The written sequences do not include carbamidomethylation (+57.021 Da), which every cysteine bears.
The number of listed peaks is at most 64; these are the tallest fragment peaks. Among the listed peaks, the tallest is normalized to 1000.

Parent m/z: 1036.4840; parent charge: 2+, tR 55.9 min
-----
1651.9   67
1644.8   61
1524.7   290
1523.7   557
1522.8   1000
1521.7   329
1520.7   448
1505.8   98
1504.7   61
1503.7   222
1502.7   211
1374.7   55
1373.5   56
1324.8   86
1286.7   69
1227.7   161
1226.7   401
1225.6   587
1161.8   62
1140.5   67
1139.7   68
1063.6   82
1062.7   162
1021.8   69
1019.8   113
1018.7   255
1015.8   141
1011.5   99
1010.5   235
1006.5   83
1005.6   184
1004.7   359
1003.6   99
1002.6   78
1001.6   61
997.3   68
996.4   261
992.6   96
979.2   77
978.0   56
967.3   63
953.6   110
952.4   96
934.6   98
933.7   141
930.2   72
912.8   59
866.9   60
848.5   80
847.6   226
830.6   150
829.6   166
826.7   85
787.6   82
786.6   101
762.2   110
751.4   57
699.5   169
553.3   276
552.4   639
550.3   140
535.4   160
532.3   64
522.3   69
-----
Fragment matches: a(5) (522.3) | b(5)-H2O (532.3) | y(5)-NH3 (535.4) | b(5) (550.3) | y(5) (552.4) | y(5)+i (553.3) | y(6) (699.5) | y(13)(2+) (762.2) | y(7) (786.6) | y(14)(2+) (826.7) | b(8)-H2O (829.6) | b(8) (847.6) | b(8)+i (848.5) | y(8) (933.7) | y(8)+i (934.6) | b(9)-H2O (992.6) | b(9) (1010.5) | b(9)+i (1011.5) | y(9) (1062.7) | y(9)+i (1063.6) | b(10) (1139.7) | y(10) (1225.6) | y(10)+i (1226.7) | b(11) (1286.7) | y(11) (1324.8) | b(12) (1373.5) | b(13)-H2O (1502.7) | y(13)-NH3 (1505.8) | b(13) (1520.7) | b(13)+i (1521.7) | y(13) (1522.8) | y(13)+i (1523.7) | y(14) (1651.9)
Ranked matches:
  LGYSEPTVYEFSM[+15.9949]PPKPN - confident, 99%
Chemical formula: C95H138N20O30S; Theoretical neutral mass: 2070.9608 Da; Explained intensity: 66%; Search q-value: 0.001; Protein match: Neural cell adhesion molecule 2 (Ncam2, O35136); Cleavage: one end was not made by the enzyme; Residues whose order the peaks leave open: L1-S4, P6-T7, P14-N18

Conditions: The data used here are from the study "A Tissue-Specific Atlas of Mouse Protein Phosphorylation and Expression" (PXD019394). Species sampled: Mus musculus. The sample: run type: fraction series; material: brain; extract: whole proteome, in-gel tryptic digest; fraction: 4. Proteolytic enzyme: trypsin. MS instrument: LTQ Orbitrap | fragmentation: CID. The fragment scans are low resolution (about ±0.5 m/z).